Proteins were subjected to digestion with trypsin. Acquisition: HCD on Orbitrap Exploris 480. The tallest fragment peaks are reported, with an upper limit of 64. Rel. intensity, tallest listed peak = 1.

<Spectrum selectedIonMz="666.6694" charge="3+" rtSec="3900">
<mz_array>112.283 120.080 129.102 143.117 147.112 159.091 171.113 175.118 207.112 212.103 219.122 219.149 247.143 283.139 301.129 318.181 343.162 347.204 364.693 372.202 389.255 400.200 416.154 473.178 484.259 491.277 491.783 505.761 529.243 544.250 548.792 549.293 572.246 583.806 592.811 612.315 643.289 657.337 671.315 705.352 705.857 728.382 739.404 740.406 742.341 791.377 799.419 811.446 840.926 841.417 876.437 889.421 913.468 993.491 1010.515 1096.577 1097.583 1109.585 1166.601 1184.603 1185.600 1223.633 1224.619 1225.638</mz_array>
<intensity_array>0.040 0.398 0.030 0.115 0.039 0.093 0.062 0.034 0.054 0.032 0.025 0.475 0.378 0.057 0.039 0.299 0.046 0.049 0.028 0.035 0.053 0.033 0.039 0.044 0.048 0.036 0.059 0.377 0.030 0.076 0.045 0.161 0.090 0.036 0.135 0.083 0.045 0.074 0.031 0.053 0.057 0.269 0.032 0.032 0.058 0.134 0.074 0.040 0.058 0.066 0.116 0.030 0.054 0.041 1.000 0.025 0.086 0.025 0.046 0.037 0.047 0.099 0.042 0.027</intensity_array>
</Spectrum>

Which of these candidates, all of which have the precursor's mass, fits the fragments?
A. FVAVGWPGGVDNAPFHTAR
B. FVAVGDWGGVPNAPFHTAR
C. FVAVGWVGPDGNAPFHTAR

B, sequence FVAVGDWGGVPNAPFHTAR. Ion types: b and y; matched: 13 for A, 21 for B and 12 for C.

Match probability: 0.99
Assigned peaks: immonium F 120.080 | int. VA-CO 143.117 | immonium W 159.091 | int. VA 171.113 | y1 175.118 | int. PN 212.103 | a2 219.149 | b2 247.143 | int. PNA 283.139 | int. WGG 301.129 | b3 318.181 | int. AVGD 343.162 | y3 347.204 | y6(2+) 364.693 | int. GDWG 416.154 | y4 484.259 | y9(2+) 505.761 | y11(2+) 583.806 | y12(2+) 612.315 | y13(2+) 705.352 | y13(2+)+i 705.857 | y6 728.382 | y15(2+) 791.377 | y7 799.419 | y16(2+) 840.926 | y17(2+) 876.437 | b9 889.421 | y8 913.468 | y9-NH3 993.491 | y9 1010.515 | y10 1109.585 | y11 1166.601 | y12 1223.633